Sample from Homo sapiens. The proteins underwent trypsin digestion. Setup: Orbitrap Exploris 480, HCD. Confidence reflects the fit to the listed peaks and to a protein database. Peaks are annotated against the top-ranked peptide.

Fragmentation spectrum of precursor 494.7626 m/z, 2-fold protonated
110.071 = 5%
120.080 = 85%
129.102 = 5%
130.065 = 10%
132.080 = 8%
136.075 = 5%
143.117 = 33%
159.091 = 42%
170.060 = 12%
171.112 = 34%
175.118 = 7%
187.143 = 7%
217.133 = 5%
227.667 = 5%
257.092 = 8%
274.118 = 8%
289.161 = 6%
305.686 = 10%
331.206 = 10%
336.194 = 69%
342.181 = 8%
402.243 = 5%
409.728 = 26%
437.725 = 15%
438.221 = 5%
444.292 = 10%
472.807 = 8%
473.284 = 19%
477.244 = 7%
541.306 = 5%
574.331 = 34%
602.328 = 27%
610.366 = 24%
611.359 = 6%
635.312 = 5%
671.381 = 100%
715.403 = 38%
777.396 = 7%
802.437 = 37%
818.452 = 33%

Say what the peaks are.
mz,ion
159.091,imm. W
175.118,y1
274.118,b2
289.161,y2
402.243,y3
473.284,y4
602.328,y5
715.403,y6
802.437,y7

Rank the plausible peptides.
WSLEALNR (very high)

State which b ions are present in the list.
b2.